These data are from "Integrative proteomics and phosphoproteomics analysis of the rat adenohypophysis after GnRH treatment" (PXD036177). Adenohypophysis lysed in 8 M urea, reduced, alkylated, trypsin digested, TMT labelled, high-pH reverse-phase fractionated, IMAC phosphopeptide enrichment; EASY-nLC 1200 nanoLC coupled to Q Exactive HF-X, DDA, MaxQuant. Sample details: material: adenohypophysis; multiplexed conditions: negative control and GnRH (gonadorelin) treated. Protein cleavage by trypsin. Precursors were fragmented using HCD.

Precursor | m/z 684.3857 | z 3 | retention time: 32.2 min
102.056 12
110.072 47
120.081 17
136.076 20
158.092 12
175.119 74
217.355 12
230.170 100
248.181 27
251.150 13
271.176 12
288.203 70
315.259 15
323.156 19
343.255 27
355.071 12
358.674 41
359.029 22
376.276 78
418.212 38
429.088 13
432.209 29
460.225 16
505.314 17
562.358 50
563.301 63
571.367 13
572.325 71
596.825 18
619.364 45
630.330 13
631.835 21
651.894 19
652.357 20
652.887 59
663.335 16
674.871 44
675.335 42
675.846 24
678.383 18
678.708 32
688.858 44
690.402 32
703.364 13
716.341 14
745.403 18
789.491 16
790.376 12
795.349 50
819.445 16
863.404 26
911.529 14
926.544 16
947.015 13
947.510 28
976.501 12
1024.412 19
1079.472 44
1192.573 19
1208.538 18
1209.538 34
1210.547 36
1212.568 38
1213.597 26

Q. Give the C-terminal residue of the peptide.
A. Lysine, K.

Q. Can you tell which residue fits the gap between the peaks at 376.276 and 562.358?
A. That is a gap of 186.082, so it matches tryptophan (W) (residue mass 186.079).

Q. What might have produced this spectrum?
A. (tmt)-K(tmt)YEMDHNIWK(tmt)
Estimated confidence: 99%

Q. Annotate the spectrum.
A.
376.276	y1
562.358	y2
789.491	y4
926.544	y5
563.301	b5^2
631.835	b6^2
688.858	b7^2
745.403	b8^2
678.383	p-H2O^3
678.708	p-NH3^3
102.056	imm(E)
110.072	imm(H)
136.076	imm(Y)
230.170	intact tag
Probably co-isolated: (tmt)-LNDMSC(cam)ELR [z=2] - y1 175.119, y2 288.203, b3 572.325, b4 703.364, y6 795.349, b7 1079.472